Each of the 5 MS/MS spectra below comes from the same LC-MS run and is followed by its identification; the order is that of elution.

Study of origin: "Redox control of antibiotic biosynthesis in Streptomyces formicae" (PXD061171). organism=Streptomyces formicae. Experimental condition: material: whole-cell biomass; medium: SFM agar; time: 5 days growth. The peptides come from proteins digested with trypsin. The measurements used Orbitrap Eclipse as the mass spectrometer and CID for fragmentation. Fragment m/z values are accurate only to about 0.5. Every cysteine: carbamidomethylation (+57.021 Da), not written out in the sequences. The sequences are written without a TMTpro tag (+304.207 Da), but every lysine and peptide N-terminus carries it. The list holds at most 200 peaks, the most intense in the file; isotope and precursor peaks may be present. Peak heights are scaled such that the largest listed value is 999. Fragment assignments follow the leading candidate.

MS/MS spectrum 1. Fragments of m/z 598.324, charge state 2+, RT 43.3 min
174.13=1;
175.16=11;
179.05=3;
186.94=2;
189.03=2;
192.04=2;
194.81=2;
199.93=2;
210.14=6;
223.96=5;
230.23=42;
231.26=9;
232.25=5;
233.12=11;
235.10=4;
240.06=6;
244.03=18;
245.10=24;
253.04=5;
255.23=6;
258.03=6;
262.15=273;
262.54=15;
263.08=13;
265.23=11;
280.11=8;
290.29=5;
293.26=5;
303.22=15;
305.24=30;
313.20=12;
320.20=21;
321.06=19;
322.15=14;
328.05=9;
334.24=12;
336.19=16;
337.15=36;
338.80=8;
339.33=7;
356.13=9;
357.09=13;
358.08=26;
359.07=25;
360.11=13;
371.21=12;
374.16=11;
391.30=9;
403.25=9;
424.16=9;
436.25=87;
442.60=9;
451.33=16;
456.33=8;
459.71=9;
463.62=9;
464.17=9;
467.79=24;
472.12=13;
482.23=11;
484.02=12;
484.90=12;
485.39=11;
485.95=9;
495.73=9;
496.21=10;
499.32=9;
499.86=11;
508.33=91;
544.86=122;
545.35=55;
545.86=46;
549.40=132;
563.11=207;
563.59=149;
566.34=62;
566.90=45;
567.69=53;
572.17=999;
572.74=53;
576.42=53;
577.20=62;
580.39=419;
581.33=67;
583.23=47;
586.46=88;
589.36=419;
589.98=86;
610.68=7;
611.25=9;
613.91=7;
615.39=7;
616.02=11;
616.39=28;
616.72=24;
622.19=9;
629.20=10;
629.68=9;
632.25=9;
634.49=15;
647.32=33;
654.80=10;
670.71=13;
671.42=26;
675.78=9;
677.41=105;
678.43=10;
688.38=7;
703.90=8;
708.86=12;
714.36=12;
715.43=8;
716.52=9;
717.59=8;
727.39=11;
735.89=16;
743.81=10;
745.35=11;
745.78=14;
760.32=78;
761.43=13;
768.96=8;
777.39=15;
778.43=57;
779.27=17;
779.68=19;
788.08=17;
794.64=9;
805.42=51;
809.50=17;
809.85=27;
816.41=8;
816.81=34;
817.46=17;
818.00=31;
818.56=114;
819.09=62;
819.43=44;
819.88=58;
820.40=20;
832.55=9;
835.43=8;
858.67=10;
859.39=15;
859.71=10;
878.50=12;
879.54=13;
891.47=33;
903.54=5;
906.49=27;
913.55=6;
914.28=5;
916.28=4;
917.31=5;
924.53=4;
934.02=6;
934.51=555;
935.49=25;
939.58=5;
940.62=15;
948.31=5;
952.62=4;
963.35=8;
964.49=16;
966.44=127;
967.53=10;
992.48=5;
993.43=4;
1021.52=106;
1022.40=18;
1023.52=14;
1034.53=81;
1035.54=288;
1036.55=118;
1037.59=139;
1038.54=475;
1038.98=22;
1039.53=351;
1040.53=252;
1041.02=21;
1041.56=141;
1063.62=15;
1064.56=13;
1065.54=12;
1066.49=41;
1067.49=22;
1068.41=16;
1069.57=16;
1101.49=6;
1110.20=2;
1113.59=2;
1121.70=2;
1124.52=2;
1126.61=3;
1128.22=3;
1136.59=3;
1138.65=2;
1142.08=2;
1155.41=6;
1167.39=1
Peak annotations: y(2) +SR = 262.15 | y(5) +QQE = 647.32 | y(6) +I = 760.32 | b(1) +M = 436.25 | b(2) +I = 549.40 | b(3) +Q = 677.41 | b(4) +Q = 805.42 | b(5) +E = 934.51 | b(6) +S = 1021.52 | y(2)-NH3 = 245.10 | a(5) = 906.49 | precursor-H2O(2+) = 589.36 | b(3) isotope = 678.43 | y(6) isotope = 761.43 | b(5) isotope = 935.49 | b(6) isotope = 1022.40
Top hit: MIQQESR, very strong, 99%
Mods: only the fixed ones
Formula: C43[13C]7H87N13[15N]2O16S
Theoretical neutral mass: 1194.6351 Da
Backbone bonds with an ion: 6 of 6
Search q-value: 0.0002
Protein match: Large ribosomal subunit protein uL14 (rplN, A0ABY3WDW2)
Location: 1-7
Order not shown by the fragments: none

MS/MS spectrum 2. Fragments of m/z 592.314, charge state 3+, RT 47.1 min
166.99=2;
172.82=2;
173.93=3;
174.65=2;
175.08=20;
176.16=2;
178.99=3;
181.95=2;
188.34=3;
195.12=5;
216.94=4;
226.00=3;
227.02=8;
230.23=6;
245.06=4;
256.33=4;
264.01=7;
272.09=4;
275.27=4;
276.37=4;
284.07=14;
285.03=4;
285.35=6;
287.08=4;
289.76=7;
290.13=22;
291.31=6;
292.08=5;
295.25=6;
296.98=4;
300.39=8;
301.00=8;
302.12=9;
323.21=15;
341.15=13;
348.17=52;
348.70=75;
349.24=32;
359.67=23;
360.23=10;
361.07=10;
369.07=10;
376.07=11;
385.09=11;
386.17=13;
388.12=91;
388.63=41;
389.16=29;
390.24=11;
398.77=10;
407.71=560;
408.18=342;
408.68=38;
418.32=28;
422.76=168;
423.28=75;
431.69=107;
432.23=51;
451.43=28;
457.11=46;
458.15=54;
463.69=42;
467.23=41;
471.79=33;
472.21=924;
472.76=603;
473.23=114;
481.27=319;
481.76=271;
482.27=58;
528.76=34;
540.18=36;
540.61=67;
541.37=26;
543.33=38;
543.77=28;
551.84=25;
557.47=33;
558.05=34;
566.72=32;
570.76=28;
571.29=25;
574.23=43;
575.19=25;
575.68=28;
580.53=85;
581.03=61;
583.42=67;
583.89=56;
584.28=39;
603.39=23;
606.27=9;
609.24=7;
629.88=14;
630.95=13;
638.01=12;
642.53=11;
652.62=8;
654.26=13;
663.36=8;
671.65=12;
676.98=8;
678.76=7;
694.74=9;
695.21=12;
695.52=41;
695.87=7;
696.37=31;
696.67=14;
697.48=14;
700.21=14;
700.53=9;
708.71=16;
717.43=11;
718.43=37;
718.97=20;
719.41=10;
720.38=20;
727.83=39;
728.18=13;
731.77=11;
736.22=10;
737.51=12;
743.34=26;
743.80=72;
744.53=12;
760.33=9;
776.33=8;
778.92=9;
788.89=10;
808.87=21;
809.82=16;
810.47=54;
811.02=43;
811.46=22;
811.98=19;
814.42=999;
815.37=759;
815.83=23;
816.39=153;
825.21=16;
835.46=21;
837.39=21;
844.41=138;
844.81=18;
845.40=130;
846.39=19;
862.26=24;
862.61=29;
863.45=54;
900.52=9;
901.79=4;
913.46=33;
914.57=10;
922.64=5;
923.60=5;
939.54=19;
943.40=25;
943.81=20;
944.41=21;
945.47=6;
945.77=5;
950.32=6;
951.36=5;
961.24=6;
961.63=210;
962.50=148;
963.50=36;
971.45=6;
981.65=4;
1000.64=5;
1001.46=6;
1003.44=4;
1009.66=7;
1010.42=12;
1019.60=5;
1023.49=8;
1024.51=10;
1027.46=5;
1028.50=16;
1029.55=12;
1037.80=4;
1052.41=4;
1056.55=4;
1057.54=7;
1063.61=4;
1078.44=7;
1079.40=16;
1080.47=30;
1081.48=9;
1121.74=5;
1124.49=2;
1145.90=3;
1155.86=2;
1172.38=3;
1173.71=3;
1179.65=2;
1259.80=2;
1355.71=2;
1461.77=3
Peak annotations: y(2) +DR = 290.13 | y(7) = 814.42 | y(7)(2+) = 407.71 | y(8) +V = 913.46 | b(3) +AVQ = 603.39 | b(4) +D = 718.43 | b(5)(2+) +G = 388.12 | b(6) +S = 862.61 | b(6)(2+) = 431.69 | b(7) +V = 961.63 | b(7)(2+) = 481.27 | y(5)-NH3 = 571.29 | b(6)-H2O = 844.41 | b(7)-H2O(2+) = 472.21 | a(1) = 348.17 | y(8) isotope = 914.57 | b(7) isotope = 962.50
Top hit: AVQDGSVPEAQVDR, very strong, 99%
Mods: only the fixed ones
Formula: C68[13C]7H124N20[15N]2O27
Theoretical neutral mass: 1773.9182 Da
Backbone bonds with an ion: 6 of 13
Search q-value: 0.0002
Protein match: Beta-glucosidase (KY5_1020c, A0A291Q3E8)
Location: 300-313
Order not shown by the fragments: A1-Q3, P8-V12, D13-R14

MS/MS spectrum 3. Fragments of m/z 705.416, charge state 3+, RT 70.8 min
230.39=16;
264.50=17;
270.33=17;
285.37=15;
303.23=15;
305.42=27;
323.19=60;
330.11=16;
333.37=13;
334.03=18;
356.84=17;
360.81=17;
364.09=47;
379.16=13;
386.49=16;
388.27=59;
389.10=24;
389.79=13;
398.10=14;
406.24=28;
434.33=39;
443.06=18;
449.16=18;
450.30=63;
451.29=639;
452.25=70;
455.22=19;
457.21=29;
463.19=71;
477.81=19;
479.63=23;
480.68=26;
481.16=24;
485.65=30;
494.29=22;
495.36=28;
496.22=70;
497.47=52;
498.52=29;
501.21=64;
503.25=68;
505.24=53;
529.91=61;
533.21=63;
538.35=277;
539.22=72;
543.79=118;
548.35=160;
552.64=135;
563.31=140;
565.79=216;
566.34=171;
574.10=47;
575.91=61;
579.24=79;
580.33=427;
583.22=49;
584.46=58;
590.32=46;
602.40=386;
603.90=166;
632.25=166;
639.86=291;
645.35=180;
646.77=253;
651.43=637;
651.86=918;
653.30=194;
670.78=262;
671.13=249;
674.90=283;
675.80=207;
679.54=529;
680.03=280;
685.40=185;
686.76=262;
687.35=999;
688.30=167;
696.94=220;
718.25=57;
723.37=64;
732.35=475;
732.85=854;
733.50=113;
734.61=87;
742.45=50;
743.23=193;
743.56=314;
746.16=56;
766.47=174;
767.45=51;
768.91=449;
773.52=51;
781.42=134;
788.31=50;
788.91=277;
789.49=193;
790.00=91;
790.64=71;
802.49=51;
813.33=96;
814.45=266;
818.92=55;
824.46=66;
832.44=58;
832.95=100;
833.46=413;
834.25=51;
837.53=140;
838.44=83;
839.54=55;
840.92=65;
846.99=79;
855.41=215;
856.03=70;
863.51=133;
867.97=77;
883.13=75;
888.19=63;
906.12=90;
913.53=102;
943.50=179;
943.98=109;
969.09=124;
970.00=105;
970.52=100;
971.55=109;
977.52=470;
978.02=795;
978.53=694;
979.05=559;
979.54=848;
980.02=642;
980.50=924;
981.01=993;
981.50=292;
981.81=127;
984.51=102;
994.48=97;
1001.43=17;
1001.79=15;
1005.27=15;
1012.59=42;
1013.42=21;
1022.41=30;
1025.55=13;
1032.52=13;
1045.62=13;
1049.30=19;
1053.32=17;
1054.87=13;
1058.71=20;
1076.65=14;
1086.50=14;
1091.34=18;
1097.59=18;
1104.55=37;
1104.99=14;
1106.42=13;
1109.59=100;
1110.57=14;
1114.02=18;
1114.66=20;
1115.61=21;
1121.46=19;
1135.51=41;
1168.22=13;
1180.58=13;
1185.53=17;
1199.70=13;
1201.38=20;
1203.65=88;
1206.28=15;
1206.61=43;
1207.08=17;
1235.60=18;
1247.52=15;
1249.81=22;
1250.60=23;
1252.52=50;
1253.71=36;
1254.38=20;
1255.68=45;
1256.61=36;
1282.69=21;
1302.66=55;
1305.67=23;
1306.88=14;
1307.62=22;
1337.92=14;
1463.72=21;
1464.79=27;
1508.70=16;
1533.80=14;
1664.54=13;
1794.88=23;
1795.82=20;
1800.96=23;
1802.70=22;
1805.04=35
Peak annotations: y(1) +K = 451.29 | y(2) +S = 538.35 | y(3) +L = 651.43 | y(4) +D = 766.47 | y(5) +A = 837.53 | y(6) +F = 984.51 | y(8)(2+) +KE = 773.52 | y(9)(2+) +Y = 855.41 | b(1) +T = 406.24 | b(4)(2+) +YKE = 565.79 | b(5)(2+) +F = 639.86 | b(6)(2+) +A = 674.90 | b(7) +D = 1463.72 | b(7)(2+) = 732.85 | b(8)(2+) +L = 788.91 | b(9)(2+) +S = 832.95 | y(1)-NH3 = 434.33 | y(7)-H2O(2+) = 548.35 | y(1) isotope = 452.25 | y(2) isotope = 539.22 | y(4) isotope = 767.45 | y(5) isotope = 838.44
Top hit: TYKEFADLSK, strong, 90%
Mods: only the fixed ones
Formula: C79[13C]21H159N15[15N]6O27
Theoretical neutral mass: 2113.2241 Da
Backbone bonds with an ion: 8 of 9
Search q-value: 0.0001
Protein match: Putative sugar transporter sugar binding protein (KY5_5359, A0A291QFS3)
Location: 235-244
Order not shown by the fragments: K3-E4

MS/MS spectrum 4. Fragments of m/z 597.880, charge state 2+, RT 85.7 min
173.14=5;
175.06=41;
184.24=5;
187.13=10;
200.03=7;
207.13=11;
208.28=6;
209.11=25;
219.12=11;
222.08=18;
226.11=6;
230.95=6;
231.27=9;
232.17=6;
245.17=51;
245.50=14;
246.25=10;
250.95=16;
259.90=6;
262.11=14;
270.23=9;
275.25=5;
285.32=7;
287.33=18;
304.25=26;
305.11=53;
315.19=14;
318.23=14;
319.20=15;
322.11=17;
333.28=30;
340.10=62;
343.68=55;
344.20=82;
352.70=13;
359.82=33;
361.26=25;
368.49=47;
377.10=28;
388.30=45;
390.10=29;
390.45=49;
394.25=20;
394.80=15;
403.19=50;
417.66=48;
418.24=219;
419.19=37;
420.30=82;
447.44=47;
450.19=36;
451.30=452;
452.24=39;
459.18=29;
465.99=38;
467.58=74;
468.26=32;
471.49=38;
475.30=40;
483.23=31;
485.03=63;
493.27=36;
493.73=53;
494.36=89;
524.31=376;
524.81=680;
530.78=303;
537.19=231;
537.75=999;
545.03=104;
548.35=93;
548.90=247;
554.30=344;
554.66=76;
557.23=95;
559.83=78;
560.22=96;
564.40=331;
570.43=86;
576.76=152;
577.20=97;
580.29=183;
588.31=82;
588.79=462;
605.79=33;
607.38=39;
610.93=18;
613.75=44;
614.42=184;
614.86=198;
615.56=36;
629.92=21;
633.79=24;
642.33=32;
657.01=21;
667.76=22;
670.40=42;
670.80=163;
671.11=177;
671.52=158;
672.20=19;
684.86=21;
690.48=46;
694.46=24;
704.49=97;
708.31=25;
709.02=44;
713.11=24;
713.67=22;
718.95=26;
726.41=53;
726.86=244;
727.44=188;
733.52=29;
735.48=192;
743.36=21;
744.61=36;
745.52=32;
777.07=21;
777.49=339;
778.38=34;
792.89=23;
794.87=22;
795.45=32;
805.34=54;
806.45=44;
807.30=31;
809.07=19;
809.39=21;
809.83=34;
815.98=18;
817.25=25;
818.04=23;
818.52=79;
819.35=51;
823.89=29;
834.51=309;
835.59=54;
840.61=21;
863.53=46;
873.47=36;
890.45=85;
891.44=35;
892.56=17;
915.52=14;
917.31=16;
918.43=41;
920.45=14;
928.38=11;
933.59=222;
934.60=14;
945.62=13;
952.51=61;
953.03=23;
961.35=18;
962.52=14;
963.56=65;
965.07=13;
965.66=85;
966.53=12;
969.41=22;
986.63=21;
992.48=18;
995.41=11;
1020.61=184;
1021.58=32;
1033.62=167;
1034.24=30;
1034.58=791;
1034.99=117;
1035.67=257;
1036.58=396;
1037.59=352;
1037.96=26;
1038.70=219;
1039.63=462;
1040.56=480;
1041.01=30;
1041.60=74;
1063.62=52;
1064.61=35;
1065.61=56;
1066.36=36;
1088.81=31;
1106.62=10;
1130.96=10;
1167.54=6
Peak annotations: y(1) +R = 175.06 | y(3) +VS = 361.26 | y(5) +FV = 607.38 | y(7) +GL = 777.49 | b(1) +L = 418.24 | b(2) +G = 475.30 | b(3) +L = 588.31 | b(4) +F = 735.48 | b(5) +V = 834.51 | b(6) +V = 933.59 | b(7) +S = 1020.61 | y(2)-NH3 = 245.17 | y(3)-NH3 = 344.20 | b(3)-H2O = 570.43 | precursor-H2O(2+) = 588.79 | b(1) isotope = 419.19 | y(7) isotope = 778.38 | b(5) isotope = 835.59 | b(6) isotope = 934.60 | b(7) isotope = 1021.58
Top hit: LGLFVVSR, strong, 90%
Mods: only the fixed ones
Formula: C50[13C]7H96N12[15N]2O13
Theoretical neutral mass: 1193.7457 Da
Backbone bonds with an ion: 7 of 7
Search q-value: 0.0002
Order not shown by the fragments: none

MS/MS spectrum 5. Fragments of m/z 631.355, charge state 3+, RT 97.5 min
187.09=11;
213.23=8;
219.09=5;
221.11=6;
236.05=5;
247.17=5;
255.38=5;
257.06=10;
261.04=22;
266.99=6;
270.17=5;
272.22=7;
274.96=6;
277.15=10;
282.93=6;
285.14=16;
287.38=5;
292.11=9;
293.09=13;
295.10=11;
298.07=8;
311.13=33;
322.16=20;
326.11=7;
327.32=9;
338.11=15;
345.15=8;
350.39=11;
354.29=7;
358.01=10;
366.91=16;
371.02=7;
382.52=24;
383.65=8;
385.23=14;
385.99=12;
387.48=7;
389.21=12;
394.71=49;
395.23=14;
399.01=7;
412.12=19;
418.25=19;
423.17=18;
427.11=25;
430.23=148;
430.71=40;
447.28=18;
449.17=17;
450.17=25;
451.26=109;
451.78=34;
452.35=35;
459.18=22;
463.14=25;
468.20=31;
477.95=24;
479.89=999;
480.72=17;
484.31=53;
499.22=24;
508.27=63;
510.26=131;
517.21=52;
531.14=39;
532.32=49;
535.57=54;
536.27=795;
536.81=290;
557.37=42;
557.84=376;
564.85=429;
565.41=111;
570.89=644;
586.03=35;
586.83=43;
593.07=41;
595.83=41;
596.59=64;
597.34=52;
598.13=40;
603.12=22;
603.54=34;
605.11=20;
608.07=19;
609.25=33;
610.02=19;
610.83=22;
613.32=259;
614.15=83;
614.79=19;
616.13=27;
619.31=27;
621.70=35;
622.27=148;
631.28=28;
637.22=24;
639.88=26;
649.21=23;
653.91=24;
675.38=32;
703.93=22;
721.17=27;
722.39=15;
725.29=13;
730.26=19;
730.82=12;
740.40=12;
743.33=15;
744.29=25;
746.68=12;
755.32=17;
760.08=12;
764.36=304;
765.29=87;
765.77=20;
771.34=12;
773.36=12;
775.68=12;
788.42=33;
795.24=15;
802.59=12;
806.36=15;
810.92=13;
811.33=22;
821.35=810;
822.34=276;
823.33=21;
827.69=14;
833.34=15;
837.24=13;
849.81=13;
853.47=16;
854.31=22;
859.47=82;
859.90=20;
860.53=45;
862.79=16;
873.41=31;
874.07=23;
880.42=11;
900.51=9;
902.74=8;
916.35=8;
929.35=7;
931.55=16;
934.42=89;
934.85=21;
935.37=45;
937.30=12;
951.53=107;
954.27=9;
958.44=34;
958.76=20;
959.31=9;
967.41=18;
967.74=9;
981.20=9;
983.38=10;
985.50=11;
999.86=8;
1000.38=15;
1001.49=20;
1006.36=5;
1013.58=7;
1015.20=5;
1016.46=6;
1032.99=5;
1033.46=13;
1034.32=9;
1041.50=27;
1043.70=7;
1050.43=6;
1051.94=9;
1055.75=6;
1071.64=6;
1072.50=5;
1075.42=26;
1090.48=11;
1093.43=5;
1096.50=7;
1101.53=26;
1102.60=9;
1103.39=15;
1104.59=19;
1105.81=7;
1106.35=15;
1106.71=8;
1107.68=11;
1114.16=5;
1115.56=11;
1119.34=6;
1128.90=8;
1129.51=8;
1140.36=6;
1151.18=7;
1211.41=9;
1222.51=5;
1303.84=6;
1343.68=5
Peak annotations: y(6) = 764.36 | y(7) +G = 821.35 | y(8) +L = 934.42 | y(9)(2+) +V = 517.21 | y(11)(2+) +LA = 609.25 | b(4) = 675.38 | b(5) +L = 788.42 | b(6)(2+) +A = 430.23 | b(7) +V = 958.44 | b(7)(2+) = 479.89 | b(8)(2+) +L = 536.27 | b(9)(2+) +G = 564.85 | b(10)(2+) +P = 613.32 | b(6) or b(14)(2+) = 859.47 | y(6) isotope = 765.29 | y(7) isotope = 822.34
Top hit: IADALAVLGPYAEER, strong, 90%
Mods: only the fixed ones
Formula: C79[13C]7H139N19[15N]2O26
Theoretical neutral mass: 1891.0376 Da
Backbone bonds with an ion: 7 of 14
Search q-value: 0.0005
Protein match: Sugar phosphate isomerases/epimerase (KY5_2894c, A0A291Q8F5)
Location: 123-137
Order not shown by the fragments: I1-A4, Y11-R15